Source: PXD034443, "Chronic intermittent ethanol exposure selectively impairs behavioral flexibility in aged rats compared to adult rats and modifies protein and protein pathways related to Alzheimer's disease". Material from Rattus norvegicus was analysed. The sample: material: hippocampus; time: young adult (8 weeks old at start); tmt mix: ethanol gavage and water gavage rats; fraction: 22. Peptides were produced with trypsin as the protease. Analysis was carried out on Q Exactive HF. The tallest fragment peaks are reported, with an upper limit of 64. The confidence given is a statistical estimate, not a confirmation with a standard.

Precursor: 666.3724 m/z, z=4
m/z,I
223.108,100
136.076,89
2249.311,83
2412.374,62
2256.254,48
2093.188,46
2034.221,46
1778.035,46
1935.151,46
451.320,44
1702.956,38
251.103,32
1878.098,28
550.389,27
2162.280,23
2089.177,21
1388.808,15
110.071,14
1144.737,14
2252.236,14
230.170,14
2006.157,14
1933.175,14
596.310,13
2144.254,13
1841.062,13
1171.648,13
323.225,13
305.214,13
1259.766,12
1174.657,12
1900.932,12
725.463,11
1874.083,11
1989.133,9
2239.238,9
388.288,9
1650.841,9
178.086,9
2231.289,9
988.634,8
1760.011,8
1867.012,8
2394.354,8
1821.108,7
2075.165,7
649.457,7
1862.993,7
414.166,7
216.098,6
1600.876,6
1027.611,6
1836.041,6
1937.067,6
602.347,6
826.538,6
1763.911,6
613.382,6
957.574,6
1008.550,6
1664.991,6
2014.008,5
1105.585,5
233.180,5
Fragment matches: 451.320 -> y1, 550.389 -> y2, 649.457 -> y3, 988.634 -> y6, 1144.737 -> y7, 1259.766 -> y8, 1388.808 -> y9, 1821.108 -> y10, 1935.151 -> y11, 2034.221 -> y12, 2162.280 -> y13, 2249.311 -> y14, 2412.374 -> y15, 251.103 -> b2, 414.166 -> b3, 1900.932 -> b13, 2014.008 -> b14, 2144.254 -> y13-H2O, 2231.289 -> y14-H2O, 2394.354 -> y15-H2O, 223.108 -> a2, 216.098 -> SQ internal, 136.076 -> immonium Y, 305.214 -> cleaved tag
Proposed peptide: SYYSQVNK(+304.21)EDRPELVVK(+304.21)
Confidence: near certain
PTMs: a TMTpro tag on K8 and a TMTpro tag on K17 | Chemical formula: C107[13C]14H194N26[15N]4O36 | Precursor mass error: -0.7 ppm | Matched intensity: 56% | Bonds covered: 14 of 16 | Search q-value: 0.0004 | Protein: Protein SCAI (Scai, A0A8I6GB80)